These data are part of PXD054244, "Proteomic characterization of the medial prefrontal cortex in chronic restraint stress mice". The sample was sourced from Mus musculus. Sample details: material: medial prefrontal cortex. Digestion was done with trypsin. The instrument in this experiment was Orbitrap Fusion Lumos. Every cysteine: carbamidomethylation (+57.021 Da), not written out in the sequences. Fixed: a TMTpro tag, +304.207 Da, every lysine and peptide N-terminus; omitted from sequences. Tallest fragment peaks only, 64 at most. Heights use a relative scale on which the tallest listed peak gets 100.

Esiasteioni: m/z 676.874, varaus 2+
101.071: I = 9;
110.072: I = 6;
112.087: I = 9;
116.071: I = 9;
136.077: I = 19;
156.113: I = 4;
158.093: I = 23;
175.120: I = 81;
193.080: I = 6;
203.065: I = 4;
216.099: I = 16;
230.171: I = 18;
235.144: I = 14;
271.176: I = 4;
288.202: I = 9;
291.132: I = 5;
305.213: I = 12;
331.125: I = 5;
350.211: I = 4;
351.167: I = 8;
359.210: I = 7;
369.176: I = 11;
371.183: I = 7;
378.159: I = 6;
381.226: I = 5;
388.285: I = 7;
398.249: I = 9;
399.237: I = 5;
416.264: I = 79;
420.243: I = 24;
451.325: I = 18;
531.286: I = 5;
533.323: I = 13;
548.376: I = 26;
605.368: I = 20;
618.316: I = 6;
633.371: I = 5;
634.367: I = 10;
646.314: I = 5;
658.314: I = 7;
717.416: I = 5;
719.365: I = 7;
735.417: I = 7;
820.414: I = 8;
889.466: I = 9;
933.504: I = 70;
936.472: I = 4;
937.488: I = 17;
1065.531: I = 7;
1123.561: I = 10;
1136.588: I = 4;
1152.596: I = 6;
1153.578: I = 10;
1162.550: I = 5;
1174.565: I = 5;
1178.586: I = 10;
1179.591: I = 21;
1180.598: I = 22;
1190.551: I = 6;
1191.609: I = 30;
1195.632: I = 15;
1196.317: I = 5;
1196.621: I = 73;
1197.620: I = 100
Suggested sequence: DLTTSDQLR 0.99
PTMs: only the fixed ones | Intensity explained: 43% | Cleavages seen: 8 of 8 | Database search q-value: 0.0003 | Source protein: Adhesion G protein-coupled receptor L3 (Adgrl3, Q80TS3) | Order not fixed by the main ion series: none
Fragment ions:
m/z 175.120: y1
m/z 416.264: y3
m/z 933.504: y8
m/z 420.243: b1
m/z 158.093: y1-NH3
m/z 937.488: b6
m/z 533.323: b2
m/z 305.213: whole tag
m/z 634.367: b3
m/z 112.087: imm R-NH3
m/z 398.249: y3-H2O
m/z 101.071: imm Q
m/z 288.202: y2
m/z 820.414: y7
m/z 719.365: y6
m/z 735.417: b4
m/z 1065.531: b7
m/z 618.316: y5
m/z 717.416: b4-H2O
m/z 531.286: y4
m/z 399.237: y3-NH3
m/z 331.125: int SDQ
m/z 271.176: y2-NH3